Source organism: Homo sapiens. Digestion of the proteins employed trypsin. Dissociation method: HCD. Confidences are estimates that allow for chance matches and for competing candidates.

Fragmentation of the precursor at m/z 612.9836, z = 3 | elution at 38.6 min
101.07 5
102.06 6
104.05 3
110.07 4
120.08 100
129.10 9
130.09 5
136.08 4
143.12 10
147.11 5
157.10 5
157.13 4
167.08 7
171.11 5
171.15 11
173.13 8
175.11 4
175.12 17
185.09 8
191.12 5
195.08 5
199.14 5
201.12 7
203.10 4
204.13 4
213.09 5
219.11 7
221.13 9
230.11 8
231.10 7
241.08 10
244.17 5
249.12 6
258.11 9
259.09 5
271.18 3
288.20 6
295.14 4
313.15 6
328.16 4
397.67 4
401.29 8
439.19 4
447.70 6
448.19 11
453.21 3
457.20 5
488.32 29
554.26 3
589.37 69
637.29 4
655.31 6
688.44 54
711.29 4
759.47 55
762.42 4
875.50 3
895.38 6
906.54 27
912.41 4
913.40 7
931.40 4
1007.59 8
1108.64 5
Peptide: Q(deam)EPSQGTTTFAVTSILR, probability 80% / QEPSQ(deam)GTTTFAVTSILR, probability 15%
Neutral mass: 1835.929 Da
Fragment matches for the leading candidate: imm F at 120.08, y_5+ at 589.37, y_7+ at 759.47, y_6+ at 688.44, y_4+ at 488.32, y_8+ at 906.54, y_1+ at 175.12, b_2-H2O+ at 241.08, internal-AV-CO at 143.12, internal-TF-CO at 221.13, internal-VT-CO at 173.13, y_3+ at 401.29, y_9+ at 1007.59, internal-PS at 185.09, a_2+ at 231.10, internal-VT at 201.12, b_9-H2O+ at 913.40, internal-PS-H2O at 167.08, internal-FA at 219.11, internal-TF at 249.12, internal-PSQ at 313.15, a_1+ at 102.06, y_2+ at 288.20, b_2+ at 259.09, internal-AV at 171.11, internal-FA-CO at 191.12, internal-PS-CO at 157.10, imm Q at 101.07, y_10+ at 1108.64, internal-TT-CO at 175.11, internal-PSQ-H2O at 295.14, b_9+ at 931.40, b_7-H2O+ at 711.29, internal-TT at 203.10, y_2-NH3+ at 271.18